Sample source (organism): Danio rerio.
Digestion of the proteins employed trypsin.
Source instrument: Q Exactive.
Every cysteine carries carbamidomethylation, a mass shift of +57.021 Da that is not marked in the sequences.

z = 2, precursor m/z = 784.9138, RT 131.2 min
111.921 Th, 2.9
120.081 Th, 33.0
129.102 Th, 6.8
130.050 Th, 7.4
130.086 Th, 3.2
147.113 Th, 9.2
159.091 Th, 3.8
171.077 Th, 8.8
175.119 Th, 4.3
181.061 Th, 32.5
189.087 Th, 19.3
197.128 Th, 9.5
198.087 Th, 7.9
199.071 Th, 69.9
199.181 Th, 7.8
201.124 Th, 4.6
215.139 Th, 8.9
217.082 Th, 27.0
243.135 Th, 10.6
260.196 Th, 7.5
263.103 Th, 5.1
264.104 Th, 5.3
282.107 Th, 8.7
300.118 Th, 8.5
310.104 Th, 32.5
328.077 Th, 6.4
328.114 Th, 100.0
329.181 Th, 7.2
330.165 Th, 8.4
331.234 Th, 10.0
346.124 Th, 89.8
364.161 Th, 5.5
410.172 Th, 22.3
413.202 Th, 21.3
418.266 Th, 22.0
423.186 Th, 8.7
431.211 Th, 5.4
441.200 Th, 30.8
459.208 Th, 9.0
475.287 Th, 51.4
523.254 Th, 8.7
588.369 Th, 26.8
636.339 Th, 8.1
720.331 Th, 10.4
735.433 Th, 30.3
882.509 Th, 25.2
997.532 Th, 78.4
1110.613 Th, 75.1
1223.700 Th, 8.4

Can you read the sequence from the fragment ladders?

Since the precursor at m/z 784.9138 has charge 2+, its neutral mass is 1567.813 Da.

y series, C-terminal end first, starting from the mass of water plus a proton (19.018):
y1 147.113: +128.095 = K
y2 260.196: +113.083 = L/I
y3 331.234: +71.038 = A
y4 418.266: +87.032 = S
y5 475.287: +57.021 = G
y6 588.369: +113.082 = L/I
y7 735.433: +147.064 = F
y8 882.509: +147.076 = F
y9 997.532: +115.023 = D
y10 1110.613: +113.081 = L/I
y11 1223.700: +113.087 = L/I
What remains between the final y ion and the whole peptide (MH+)? 345.12 = an unread stretch

b series from the N-terminal end, starting value H+ (1.007):
b2 217.082: +216.075 = a gap consistent with D + T, or E + S
b3 346.124: +129.042 = E
b4 459.208: +113.084 = L/I

That gives [216.075 Da]ELLDFFLGSALK; these steps do not settle the rest. Read L as L or I.

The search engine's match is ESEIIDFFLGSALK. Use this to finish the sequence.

The gap of 216.075 is ES, calculated 216.075.
Peptide mass: 1567.813 Da (calculated).

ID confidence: 99%
Peak annotations: 120.08 (imm(F)); 129.10 (y1-H2O); 130.09 (y1-NH3); 147.11 (y1); 189.09 (a2); 199.07 (b2-H2O); 215.14 (internal EI-CO); 217.08 (b2); 243.14 (internal EI); 260.20 (y2); 263.10 (internal DF); 328.11 (b3-H2O); 329.18 (internal LGSA); 330.17 (internal SEI); 331.23 (y3); 346.12 (b3); 410.17 (internal DFF); 418.27 (y4); 431.21 (a4); 441.20 (b4-H2O); 459.21 (b4); 475.29 (y5); 523.25 (internal IDFF); 588.37 (y6); 735.43 (y7); 882.51 (y8); 997.53 (y9); 1110.61 (y10); 1223.70 (y11)